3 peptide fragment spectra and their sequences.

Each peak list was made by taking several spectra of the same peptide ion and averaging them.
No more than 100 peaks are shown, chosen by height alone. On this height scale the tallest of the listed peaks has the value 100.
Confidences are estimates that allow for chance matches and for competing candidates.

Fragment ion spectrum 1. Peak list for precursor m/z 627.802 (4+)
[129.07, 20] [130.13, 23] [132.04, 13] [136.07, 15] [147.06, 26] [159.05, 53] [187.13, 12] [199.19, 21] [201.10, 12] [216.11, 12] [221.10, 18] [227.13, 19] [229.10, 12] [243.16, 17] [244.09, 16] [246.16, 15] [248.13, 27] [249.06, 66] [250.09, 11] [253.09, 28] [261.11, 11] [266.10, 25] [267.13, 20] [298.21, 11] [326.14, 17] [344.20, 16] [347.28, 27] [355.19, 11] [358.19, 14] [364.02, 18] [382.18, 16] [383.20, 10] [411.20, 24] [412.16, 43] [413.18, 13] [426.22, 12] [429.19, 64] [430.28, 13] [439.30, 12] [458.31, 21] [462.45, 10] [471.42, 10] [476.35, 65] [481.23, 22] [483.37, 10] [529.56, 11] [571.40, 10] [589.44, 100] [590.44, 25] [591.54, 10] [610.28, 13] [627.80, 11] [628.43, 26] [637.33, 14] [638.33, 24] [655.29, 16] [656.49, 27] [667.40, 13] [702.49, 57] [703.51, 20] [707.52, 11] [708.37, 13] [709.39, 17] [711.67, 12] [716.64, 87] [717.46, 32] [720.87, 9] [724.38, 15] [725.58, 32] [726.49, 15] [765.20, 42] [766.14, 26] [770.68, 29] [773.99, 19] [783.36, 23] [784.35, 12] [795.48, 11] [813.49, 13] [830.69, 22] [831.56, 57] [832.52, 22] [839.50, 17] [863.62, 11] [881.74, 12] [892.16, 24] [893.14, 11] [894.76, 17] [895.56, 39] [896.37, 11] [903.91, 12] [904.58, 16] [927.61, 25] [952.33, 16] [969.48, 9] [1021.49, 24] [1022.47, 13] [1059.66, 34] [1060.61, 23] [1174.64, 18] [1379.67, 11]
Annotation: y1 at 147.06 | y2 at 246.16 | y3 at 347.28 | y4 at 476.35 | y5 at 589.44 | y6 at 702.49 | y7 at 831.56 | y9 at 1059.66 | y10 at 1174.64 | y11++ at 656.49 | y12++ at 720.87 | y13++ at 770.68 | y14++ at 863.62 | y15++ at 892.16 | y16++ at 927.61 | b2 at 266.10 | b3 at 429.19 | b5 at 655.29 | b7 at 783.36 | b8 at 969.48 | b12++ at 725.58 | b13++ at 773.99 | b14++ at 839.50 | b15++ at 903.91 | y1-NH3 at 130.13 | y4-H2O at 458.31 | y5-H2O at 571.40 | y7-H2O at 813.49 | b2-H2O at 248.13 | b3-H2O at 411.20 | b3-NH3 at 412.16 | b5-H2O at 637.33 | b5-NH3 at 638.33 | b6-H2O at 708.37 | b12-H2O++ at 716.64 | imm Y at 136.07 | imm W at 159.05 | b3-NH3 M+1 at 413.18 | b3 M+1 at 430.28 | y5 M+1 at 590.44 | y6 M+1 at 703.51 | b7 M+1 at 784.35 | y7 M+1 at 832.52 | y9 M+1 at 1060.61
Proposed peptide: QHYPEAGWVEHDPMEIIETVK (99%)

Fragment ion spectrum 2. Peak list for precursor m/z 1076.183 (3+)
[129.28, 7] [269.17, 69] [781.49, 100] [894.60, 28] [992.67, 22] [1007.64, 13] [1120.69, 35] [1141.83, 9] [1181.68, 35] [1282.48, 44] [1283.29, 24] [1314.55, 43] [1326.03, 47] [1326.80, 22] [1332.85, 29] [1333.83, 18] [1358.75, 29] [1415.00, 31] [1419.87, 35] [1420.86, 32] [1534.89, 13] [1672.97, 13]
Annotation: y7 at 781.49 | y8 at 894.60 | y9 at 1007.64 | y10 at 1120.69 | y12 at 1332.85 | y13 at 1419.87 | y14 at 1534.89 | y19++ at 1141.83 | y22++ at 1314.55 | b3-H2O at 269.17 | y12 M+1 at 1333.83 | y13 M+1 at 1420.86
Proposed peptide: NATLLSPTM[Oxidation]YHFYHDSPDLLLPSMGFSR (90%)

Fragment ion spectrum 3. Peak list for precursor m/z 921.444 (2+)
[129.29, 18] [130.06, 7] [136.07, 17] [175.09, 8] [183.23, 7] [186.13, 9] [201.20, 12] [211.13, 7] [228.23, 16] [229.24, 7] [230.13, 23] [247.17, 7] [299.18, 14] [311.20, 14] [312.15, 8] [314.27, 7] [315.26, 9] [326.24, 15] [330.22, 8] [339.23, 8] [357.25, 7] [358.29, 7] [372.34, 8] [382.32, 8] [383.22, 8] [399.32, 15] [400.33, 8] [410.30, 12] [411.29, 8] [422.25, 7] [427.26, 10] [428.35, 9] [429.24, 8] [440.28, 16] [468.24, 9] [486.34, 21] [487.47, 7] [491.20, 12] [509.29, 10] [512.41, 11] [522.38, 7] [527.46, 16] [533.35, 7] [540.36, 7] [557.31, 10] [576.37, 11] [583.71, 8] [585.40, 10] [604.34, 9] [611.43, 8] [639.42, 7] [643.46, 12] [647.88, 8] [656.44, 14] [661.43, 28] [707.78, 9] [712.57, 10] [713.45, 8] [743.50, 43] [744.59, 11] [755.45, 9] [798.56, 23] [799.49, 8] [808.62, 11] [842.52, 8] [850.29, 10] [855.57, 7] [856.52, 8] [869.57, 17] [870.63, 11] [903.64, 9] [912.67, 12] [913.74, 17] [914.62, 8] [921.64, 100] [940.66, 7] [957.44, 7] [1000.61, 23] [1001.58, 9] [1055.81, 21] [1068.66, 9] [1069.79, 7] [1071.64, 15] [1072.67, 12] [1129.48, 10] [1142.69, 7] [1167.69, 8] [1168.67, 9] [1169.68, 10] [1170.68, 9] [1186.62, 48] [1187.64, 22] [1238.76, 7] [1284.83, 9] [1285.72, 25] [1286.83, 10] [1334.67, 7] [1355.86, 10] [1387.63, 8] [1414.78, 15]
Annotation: y1 at 175.09 | y6 at 604.34 | y7 at 661.43 | y8 at 798.56 | y9 at 869.57 | y10 at 1000.61 | y11 at 1129.48 | y12 at 1186.62 | y13 at 1285.72 | y14 at 1414.78 | b2 at 228.23 | b3 at 299.18 | b4 at 428.35 | b5 at 557.31 | b6 at 656.44 | b7 at 713.45 | b8 at 842.52 | b12 at 1238.76 | y3-H2O at 315.26 | y12-H2O at 1168.67 | y12-NH3 at 1169.68 | b2-NH3 at 211.13 | b4-H2O at 410.30 | b5-NH3 at 540.36 | b6-NH3 at 639.42 | b13-NH3 at 1334.67 | y7-H2O or y13++ at 643.46 | precursor-H2O++ at 912.67 | y8 M+1 at 799.49 | y9 M+1 at 870.63 | y10 M+1 at 1001.58 | y12-NH3 M+1 at 1170.68 | y12 M+1 at 1187.64 | y13 M+1 at 1286.83
Proposed peptide: LNAEEVGEMAHGLASTGR (99%)

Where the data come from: The sample was sourced from Zea mays. Note that fragmentation was by HCD. Fragment tolerance: 0.5 m/z.